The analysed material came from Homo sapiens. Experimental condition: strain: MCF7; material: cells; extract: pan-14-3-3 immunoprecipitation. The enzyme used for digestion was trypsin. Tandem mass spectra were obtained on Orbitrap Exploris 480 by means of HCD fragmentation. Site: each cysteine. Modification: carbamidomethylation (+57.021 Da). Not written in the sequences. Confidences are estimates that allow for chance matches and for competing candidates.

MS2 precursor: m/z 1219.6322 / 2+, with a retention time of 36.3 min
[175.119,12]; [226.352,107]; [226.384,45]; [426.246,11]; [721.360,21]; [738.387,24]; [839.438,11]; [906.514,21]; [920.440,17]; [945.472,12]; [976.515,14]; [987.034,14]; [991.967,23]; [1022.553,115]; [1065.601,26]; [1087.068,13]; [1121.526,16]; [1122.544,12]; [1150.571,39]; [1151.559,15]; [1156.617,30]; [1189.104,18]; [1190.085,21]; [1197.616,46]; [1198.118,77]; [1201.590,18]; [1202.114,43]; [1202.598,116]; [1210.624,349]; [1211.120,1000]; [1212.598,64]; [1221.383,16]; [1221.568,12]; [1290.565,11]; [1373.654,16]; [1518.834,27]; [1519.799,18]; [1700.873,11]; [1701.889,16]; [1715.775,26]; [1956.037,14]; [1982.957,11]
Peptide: QHEAPSNRPLNELLTPQGPSPR 90%
Calculated mass: 2437.2462 Da; Share of listed intensity explained: 67%; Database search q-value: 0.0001; Source protein: Serine/threonine-protein kinase A-Raf (ARAF, P10398); Precursor neutral mass: 2437.250 Da; Stretches of unproven order: Q1-H2, P5-R8, P9-E12, P16-P21
Assignments:
175.119: y1 +R
738.387: y7
839.438: y8 +T
1065.601: y10 +LL
1518.834: y14
987.034: y18++
1022.553: y19++ +A
1087.068: y20++ +E
920.440: b8
1373.654: b12
1700.873: b15 +LLT
721.360: y7-NH3
1956.037: y18-NH3
1210.624: parent-H2O++
1211.120: parent-NH3++
1701.889: b15 M+1